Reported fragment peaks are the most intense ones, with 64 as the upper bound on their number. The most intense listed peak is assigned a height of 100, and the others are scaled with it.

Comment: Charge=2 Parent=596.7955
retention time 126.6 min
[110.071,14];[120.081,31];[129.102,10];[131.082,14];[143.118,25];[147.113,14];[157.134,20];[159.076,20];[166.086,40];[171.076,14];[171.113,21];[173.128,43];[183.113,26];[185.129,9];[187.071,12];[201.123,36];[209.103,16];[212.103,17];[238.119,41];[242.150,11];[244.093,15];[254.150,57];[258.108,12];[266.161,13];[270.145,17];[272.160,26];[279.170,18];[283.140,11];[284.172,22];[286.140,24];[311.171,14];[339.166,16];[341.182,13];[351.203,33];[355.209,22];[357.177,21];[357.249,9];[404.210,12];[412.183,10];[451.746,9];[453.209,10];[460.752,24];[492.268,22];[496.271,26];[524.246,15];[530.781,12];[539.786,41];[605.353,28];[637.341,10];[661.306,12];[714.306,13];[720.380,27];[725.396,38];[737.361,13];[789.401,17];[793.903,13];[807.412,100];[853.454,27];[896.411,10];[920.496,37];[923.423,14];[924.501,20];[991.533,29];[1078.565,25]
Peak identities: 166.086 [y1 +F] | 279.170 [y2 +L] | 244.093 [b2 +EN] | 357.177 [b3 +I] | 714.306 [b6 +QDN] | 339.166 [b3-H2O] | 896.411 [b8-H2O] | 120.081 [immonium F]
Proposed peptides:
1. ENIQDNISLF - moderate

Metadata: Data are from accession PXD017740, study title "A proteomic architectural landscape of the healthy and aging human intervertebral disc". organism=Homo sapiens. Sample conditions: material: intervertebral disc; extract: 4M guanidine hydrochloride extract, tryptic peptides; fraction: high pH reversed-phase fraction 2. Protein digestion was performed with trypsin. Mass spectrometer Orbitrap Fusion Lumos, fragmentation HCD.